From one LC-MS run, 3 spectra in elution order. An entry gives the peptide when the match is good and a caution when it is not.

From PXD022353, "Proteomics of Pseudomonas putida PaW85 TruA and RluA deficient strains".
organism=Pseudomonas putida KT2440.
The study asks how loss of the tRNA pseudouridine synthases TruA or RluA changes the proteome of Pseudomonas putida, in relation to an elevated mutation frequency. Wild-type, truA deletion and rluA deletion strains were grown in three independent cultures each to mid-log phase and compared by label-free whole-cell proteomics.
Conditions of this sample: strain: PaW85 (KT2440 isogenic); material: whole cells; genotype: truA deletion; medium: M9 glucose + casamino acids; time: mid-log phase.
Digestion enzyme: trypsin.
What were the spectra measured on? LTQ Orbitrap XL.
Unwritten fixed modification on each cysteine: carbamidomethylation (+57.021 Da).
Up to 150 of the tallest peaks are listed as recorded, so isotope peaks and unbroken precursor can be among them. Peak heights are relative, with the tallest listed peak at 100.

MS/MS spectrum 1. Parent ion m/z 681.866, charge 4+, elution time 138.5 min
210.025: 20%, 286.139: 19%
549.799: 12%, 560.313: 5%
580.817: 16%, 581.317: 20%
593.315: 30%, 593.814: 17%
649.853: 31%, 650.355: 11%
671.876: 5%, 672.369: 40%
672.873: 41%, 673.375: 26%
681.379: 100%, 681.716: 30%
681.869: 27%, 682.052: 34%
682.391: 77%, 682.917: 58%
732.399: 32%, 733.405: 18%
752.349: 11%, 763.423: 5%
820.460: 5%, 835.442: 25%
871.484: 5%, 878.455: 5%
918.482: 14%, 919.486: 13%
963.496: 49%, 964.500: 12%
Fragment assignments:
549.799: y9^2+
593.315: y10^2+ +S
649.853: y11^2+ +I
763.423: y13^2+ +NL
286.139: internal SPT
593.814: y10^2+ iso1
650.355: y11^2+ iso1
Top candidate: LTGSSGPQNLELNLISPTQPEKDRK selected as M+2
Chance of being right: 0.55
Also possible: something unlisted (prob. 0.45)

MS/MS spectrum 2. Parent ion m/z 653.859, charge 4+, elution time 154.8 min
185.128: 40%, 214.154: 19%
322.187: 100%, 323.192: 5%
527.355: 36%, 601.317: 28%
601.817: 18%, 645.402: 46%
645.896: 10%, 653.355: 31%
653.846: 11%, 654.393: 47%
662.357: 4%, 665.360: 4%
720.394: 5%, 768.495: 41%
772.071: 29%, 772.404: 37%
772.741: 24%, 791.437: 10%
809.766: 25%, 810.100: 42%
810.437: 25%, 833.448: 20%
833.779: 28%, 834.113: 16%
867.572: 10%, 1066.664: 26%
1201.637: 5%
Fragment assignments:
322.187: y2 +FR
662.357: y5 +PKD
1201.637: y11
601.317: y11^2+
665.360: y12^2+ +K
772.071: y20^3+
809.766: y21^3+ +L
833.448: y22^3+ +A
185.128: b2 +IA
323.192: y2 iso1
601.817: y11^2+ iso1
772.404: y20^3+ iso1
772.741: y20^3+ iso2
810.100: y21^3+ iso1
810.437: y21^3+ iso2
833.779: y22^3+ iso1
834.113: y22^3+ iso2
Top candidate: IALNEELEKIEKPAGISNPKDFR selected as M+1
Chance of being right: 0.90

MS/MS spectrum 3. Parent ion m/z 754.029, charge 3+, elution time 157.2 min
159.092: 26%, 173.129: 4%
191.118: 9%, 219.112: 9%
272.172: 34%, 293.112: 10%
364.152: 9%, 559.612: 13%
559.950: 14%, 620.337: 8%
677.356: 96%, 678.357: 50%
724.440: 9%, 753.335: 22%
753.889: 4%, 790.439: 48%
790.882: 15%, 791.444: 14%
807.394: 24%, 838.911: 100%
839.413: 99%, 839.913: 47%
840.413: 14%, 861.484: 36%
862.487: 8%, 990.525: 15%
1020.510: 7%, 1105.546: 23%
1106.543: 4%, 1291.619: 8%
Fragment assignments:
272.172: y2 +PR
724.440: y6
861.484: y7 +H
990.525: y8 +E
838.911: y14^2+
219.112: b2 +AF
191.118: a2
293.112: internal YE
364.152: internal YEA
839.413: y14^2+ iso1
839.913: y14^2+ iso2
840.413: y14^2+ iso3
862.487: y7 iso1
Top candidate: AFYEAPPQGFCEHPLLEPR selected as M+2
Chance of being right: 0.90